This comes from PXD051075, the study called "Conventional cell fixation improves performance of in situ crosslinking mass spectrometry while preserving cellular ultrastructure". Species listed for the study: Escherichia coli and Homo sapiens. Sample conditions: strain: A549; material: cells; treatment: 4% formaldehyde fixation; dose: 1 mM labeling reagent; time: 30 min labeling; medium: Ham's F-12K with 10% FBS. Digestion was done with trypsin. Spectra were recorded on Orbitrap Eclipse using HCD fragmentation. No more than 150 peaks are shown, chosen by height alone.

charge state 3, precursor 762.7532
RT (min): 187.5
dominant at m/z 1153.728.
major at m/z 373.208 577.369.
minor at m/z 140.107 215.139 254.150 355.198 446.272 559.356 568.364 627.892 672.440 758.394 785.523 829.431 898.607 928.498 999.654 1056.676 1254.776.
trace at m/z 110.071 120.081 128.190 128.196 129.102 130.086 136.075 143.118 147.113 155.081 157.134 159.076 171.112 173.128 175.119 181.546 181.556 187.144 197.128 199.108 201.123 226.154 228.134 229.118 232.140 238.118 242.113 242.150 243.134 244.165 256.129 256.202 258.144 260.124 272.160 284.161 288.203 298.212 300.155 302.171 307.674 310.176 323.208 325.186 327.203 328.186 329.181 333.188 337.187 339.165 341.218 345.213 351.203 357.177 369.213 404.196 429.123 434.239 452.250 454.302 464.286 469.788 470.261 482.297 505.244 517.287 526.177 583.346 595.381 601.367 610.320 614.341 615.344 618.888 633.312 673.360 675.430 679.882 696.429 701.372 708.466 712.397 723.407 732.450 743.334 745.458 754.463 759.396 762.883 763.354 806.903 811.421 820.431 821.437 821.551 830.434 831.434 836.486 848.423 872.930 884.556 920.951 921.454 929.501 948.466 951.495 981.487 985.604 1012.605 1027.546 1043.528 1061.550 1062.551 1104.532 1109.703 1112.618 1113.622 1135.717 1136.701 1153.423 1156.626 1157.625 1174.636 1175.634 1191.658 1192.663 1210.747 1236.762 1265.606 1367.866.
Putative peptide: FTGLSK(+56.03)EELLK(+56.03)VAGSPGWVR
Match probability: 30%
Precursor neutral mass: 2285.238 Da
Matched peaks: 120.08 = immonium F; 175.12 = y1; 307.67 = y5^2+; 517.29 = y4; 614.34 = y5; 615.34 = y5 M+1; 673.36 = b6-NH3; 679.88 = b11^2+; 701.37 = y6; 758.39 = y7; 759.40 = y7 M+1; 811.42 = y8-H2O; 829.43 = y8; 830.43 = y8 M+1; 831.43 = y8 M+2; 928.50 = y9; 929.50 = y9 M+1; 948.47 = b8; 1061.55 = b9; 1062.55 = b9 M+1; 1112.62 = y10; 1113.62 = y10 M+1; 1156.63 = b10-H2O; 1157.63 = b10-H2O M+1; 1174.64 = b10; 1175.63 = b10 M+1